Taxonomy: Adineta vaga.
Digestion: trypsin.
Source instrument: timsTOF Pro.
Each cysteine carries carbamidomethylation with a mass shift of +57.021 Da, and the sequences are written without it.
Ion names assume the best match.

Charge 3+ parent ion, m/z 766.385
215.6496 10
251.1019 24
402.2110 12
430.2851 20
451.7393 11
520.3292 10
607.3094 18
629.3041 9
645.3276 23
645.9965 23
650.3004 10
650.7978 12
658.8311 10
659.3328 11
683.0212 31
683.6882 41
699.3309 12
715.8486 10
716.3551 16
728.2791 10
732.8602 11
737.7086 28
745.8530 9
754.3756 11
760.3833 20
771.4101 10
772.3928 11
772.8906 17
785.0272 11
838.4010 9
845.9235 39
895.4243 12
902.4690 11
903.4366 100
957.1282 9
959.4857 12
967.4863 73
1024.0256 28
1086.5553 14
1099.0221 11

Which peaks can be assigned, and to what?
430.2851 -> y3 +VRR | 215.6496 -> y3 2+ | 902.4690 -> y7 | 451.7393 -> y7 2+ | 658.8311 -> y11 2+ | 715.8486 -> y12 2+ +N | 772.3928 -> y13 2+ +L | 845.9235 -> y14 2+ +F | 903.4366 -> y15 2+ +D | 967.4863 -> y16 2+ +K | 645.3276 -> y16 3+ | 1024.0256 -> y17 2+ +I | 683.0212 -> y17 3+ | 251.1019 -> b2 +SY | 607.3094 -> b5 +IKD | 754.3756 -> b6 +F | 760.3833 -> parent-H2O 3+ | 659.3328 -> y11 2+ isotope | 716.3551 -> y12 2+ isotope | 772.8906 -> y13 2+ isotope

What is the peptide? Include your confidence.
SYIKDFLNGLEDEDIDVRR
Certainty: secure